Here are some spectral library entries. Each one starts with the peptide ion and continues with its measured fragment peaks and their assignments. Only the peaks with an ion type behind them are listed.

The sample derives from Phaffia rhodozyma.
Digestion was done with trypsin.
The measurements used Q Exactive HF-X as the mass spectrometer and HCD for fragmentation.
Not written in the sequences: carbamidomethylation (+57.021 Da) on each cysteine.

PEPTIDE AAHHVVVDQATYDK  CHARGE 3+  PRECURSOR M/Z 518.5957
110.072 14 imm(H)
129.102 13 y1-H2O
130.086 10 y1-NH3
136.076 14 imm(Y)
147.113 23 y1
215.103 10 internal VD
244.093 19 internal DQ
258.638 18 b5^2+
262.140 42 y2
275.125 12 internal HH
280.140 18 b3
308.172 44 b6^2+
357.705 11 b7^2+
389.204 20 a4
415.219 19 b8^2+
417.199 59 b4
425.202 32 y3
488.273 20 a5
516.268 100 b5
526.250 41 y4
597.287 46 y5
615.336 73 b6
708.319 29 y6-NH3
714.404 14 b7
725.347 16 y6
829.432 12 b8
840.373 42 y7
939.442 21 y8
Match probability: 0.99

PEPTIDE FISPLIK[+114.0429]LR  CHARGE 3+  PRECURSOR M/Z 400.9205
120.081 99 imm(F)
157.097 23 internal SP-CO
175.119 52 y1
183.149 22 internal PL-CO
185.092 27 internal SP
211.144 17 internal PL
233.165 70 a2
261.160 19 b2
288.202 43 y2
298.175 26 internal ISP
348.191 13 b3
427.284 30 y6^2+
445.243 9 b4
513.314 7 y3-NH3
530.341 100 y3
558.328 6 b5
643.425 64 y4
756.509 29 y5
853.560 7 y6
Match probability: 0.99

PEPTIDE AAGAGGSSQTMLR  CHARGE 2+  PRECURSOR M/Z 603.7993
115.087 6 a2
143.082 10 b2
158.092 10 y1-NH3
175.119 100 y1
200.103 22 b3
271.176 35 y2-NH3
288.203 7 y2
735.382 7 y6
822.414 8 y7
879.435 11 y8
936.458 29 y9
1064.520 9 y11
Match probability: 0.99

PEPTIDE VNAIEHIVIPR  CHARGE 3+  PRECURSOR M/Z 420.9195
110.071 51 imm(H)
158.092 23 y1-NH3
175.119 29 y1
186.087 31 internal NA
197.092 19 b2-NH3
214.118 44 b2
249.098 33 internal EH-H2O
255.146 18 y2-NH3
267.109 29 internal EH
272.171 43 y2
299.171 19 internal NAI
367.737 63 y6^2+
380.193 25 internal IEH
385.257 39 y3
432.260 34 y7^2+
484.324 100 y4
488.800 21 y8^2+
524.318 42 y9^2+
572.829 40 y10-NH3^2+
581.340 40 y10^2+
597.407 99 y5
734.465 58 y6
863.508 53 y7
Match probability: 0.99